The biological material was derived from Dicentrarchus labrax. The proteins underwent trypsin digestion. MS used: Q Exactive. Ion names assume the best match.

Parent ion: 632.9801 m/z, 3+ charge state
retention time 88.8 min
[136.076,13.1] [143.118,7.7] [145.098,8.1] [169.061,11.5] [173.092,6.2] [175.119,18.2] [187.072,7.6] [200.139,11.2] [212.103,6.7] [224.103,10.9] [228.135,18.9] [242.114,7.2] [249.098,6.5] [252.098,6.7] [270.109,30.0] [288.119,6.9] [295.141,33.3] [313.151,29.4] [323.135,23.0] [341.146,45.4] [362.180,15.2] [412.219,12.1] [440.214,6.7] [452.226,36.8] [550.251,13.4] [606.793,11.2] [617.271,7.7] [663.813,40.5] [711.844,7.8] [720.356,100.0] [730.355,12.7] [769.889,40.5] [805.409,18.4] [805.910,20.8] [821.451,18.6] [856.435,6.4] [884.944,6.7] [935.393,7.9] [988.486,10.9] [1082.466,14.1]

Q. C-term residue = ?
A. Arginine (R).

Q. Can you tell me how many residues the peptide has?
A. Residue count: 16.

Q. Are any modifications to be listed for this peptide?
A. Nope.

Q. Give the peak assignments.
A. y1 175.119; y3 452.226; y5(2+) 362.180; y8(2+) 550.251; y9(2+) 606.793; y10(2+) 663.813; y11(2+) 720.356; y12(2+) 769.889; y13(2+) 805.409; b2 187.072; b3 288.119; y7-17 935.393; y8-17 1082.466; y11-17(2+) 711.844; b2-18 169.061; b3-18 270.109; b4-18 341.146; b5-18 440.214; internal TA-28 145.098; internal TA 173.092; internal LN-28 200.139; internal LN 228.135; immonium Y 136.076; y13(2+) isotope 805.910

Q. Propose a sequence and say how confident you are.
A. EGTAVLNIFNDRDYNR, 0.99

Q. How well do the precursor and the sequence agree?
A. Computed m/z 632.9781, giving +3.1 ppm error.

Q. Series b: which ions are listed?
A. b2 and b3.

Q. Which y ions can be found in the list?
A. y1, y3, y5, y8, y9, y10, y11, y12 and y13.

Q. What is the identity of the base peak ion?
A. Ion: y11(2+). m/z: 720.356. Corresponds to the last 11 residues (LNIFNDRDYNR), charge 2+.